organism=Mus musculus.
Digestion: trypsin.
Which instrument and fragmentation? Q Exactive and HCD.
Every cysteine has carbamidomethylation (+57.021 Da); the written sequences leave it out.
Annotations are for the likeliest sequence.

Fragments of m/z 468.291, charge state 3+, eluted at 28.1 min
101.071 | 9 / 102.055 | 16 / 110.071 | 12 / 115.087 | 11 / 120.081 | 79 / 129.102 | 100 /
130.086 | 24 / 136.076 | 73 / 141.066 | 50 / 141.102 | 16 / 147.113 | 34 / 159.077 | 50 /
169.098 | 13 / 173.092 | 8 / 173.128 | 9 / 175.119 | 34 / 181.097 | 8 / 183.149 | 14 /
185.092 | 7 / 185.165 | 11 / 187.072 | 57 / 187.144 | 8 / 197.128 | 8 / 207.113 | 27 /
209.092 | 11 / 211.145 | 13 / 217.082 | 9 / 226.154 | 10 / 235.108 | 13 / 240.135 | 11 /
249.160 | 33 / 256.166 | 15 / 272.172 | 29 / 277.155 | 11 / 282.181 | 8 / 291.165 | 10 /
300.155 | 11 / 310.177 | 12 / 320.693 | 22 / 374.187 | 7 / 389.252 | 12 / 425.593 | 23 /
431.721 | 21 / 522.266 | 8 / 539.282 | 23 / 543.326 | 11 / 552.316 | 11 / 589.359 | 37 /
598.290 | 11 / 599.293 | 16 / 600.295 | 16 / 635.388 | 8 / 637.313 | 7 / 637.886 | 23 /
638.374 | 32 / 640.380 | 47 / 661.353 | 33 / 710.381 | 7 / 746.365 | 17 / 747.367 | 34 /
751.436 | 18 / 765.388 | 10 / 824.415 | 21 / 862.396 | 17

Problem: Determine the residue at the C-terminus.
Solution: Arginine, written R.

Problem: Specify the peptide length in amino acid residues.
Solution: 13 residues long.

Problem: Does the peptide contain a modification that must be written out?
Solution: No.

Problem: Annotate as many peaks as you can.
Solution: y1 +R = 175.119 | y2 +P = 272.172 | y5 +SIA = 543.326 | y6 +P = 640.380 | y6 2+ = 320.693 | y11 2+ = 589.359 | y12 2+ +P = 637.886 | y12 3+ = 425.593 | b2 +KP = 226.154 | b6 = 635.388 | Imm-Q = 101.071

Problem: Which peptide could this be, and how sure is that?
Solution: KPPLAQKPSIAPR - 99%